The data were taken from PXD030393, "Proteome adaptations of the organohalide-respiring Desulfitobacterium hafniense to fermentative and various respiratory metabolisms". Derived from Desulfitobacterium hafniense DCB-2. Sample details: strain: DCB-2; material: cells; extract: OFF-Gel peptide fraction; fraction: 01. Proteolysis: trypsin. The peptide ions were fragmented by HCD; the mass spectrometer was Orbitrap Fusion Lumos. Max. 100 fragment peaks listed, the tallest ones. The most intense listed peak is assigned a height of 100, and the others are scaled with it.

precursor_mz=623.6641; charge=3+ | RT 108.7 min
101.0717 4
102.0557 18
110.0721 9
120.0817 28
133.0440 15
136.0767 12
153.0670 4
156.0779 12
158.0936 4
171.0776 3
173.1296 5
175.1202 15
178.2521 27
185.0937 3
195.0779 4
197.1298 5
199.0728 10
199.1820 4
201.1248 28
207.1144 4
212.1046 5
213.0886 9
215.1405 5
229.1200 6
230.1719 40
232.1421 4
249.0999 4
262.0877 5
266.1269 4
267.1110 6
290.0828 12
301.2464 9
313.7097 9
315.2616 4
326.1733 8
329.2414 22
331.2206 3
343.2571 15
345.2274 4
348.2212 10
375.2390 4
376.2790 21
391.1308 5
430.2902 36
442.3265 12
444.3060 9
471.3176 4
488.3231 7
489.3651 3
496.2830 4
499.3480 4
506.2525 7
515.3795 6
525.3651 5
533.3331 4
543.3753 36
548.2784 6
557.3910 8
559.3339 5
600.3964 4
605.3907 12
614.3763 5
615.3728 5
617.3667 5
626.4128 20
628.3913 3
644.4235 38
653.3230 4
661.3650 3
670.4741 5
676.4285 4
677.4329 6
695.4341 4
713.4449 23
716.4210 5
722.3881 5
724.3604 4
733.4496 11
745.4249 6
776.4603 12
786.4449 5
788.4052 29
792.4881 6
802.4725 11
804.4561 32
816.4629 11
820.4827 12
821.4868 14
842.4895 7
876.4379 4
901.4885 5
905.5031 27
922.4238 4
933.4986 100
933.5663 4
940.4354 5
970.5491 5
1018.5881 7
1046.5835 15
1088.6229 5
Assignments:
175.1202 → y1 +R
375.2390 → y3 +SL
488.3231 → y4 +L
617.3667 → y5 +E
745.4249 → y6 +Q
816.4629 → y7 +A
506.2525 → b2 +[TMT6plex]-M[Oxidation]E
653.3230 → b3 +F
724.3604 → b4 +A
940.4354 → b6 +ES
158.0936 → y1-NH3
876.4379 → b6-CH4SO
922.4238 → b6-H2O
101.0717 → immonium Q
102.0557 → immonium E
120.0817 → immonium F
230.1719 → tag ion
Leading candidate: [TMT6plex]-M[Oxidation]EFAESIAQELSLR - strong, 90%
Modified residues: a TMT 6/10/11-plex tag on the N-terminus and oxidation on M1; Chemical formula: C78[13C]4H134N19[15N]O27S; Monoisotopic mass: 1867.9553 Da; Error: +8.1 ppm; Matched intensity: 16%; From protein: RNA binding S1 domain protein (Dhaf_1388, B8G2C6); Organism: Desulfitobacterium hafniense; Neutral mass: 1867.970 Da; Residues whose order the peaks leave open: M1-E2, E5-S6, S12-L13